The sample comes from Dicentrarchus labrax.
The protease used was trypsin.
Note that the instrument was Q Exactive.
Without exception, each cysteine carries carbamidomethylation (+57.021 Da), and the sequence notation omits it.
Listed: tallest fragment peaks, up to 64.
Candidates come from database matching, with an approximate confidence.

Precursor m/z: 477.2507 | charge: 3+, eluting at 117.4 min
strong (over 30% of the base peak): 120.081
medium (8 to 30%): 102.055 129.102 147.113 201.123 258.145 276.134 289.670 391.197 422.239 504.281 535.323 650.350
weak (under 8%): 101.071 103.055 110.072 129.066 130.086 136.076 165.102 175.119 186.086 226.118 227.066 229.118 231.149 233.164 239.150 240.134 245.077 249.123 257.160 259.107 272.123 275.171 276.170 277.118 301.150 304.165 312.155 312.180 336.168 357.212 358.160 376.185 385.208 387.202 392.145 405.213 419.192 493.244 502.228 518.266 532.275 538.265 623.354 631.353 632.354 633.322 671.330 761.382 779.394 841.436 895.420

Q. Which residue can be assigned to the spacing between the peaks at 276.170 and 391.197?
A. The residue mass of aspartate (D) is 115.027, which matches the gap of 115.027.

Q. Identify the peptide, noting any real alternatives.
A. FKDIFEDIFQK [0.99]

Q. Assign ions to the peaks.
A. 101.071 [immonium Q], 102.055 [immonium E], 120.081 [immonium F], 129.102 [y1-H2O], 130.086 [y1-NH3], 147.113 [y1], 201.123 [internal-DI-CO], 227.066 [internal-ED-H2O], 229.118 [internal-DI], 245.077 [internal-ED], 249.123 [internal-FE-CO], 257.160 [y2-H2O], 258.145 [y2-NH3], 259.107 [internal-FE-H2O], 275.171 [y2], 276.134 [internal-FQ], 276.170 [b2], 277.118 [internal-FE], 357.212 [internal-KDI], 358.160 [internal-EDI], 376.185 [internal-DIF], 391.197 [b3], 392.145 [internal-FED], 405.213 [y3-NH3], 422.239 [y3], 504.281 [b4], 535.323 [y4], 633.322 [y5-NH3], 650.350 [y5], 761.382 [y6-H2O], 779.394 [y6], 895.420 [b7]

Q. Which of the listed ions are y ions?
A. y1, y2, y3, y4, y5 and y6.

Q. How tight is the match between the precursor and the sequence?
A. By calculation the m/z is 477.2502, which means an error of +0.9 ppm.

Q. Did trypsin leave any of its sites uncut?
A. No cut occurred after K2, so the count is 1.